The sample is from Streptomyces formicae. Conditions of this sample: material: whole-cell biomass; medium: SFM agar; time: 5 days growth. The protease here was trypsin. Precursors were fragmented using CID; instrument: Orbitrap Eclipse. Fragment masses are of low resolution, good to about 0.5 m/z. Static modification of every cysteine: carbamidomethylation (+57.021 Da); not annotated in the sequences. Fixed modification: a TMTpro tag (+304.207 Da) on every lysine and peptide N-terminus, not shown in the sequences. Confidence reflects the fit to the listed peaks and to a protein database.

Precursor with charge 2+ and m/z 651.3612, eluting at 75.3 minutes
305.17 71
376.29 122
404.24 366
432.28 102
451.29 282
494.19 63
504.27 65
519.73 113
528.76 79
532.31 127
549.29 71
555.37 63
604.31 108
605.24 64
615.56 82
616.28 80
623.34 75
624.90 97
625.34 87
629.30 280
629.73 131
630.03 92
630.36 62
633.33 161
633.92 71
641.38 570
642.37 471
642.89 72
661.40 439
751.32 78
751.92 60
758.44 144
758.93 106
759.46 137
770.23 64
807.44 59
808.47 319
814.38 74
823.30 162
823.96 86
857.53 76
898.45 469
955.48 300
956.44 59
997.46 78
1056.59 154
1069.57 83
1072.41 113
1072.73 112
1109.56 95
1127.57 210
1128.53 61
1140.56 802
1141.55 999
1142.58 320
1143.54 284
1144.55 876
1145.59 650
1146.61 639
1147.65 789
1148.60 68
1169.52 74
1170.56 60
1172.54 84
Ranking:
1. VQEFFTAR [99%]
Chemical formula: C54[13C]7H93N13[15N]2O16
Monoisotopic mass: 1300.7100 Da
Mass error: -1.7 ppm
Intensity explained: 28%
Cleavages seen: 7 of 7
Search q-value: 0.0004
Protein: Putative methyltransferase (KY5_0541, A0A291Q1G1)
Residues: 8-15
Order not shown by the fragments: none
Ions assigned:
y4 494.19
y5 641.38
y7 898.45
b1 404.24
b2 532.31
b3 661.40
b4 808.47
b5 955.48
b6 1056.59
b7 1127.57
y5-H2O 623.34
b7-H2O 1109.56
a1 376.29
a2 504.27
a3 633.33
b5 13C 956.44
b7 13C 1128.53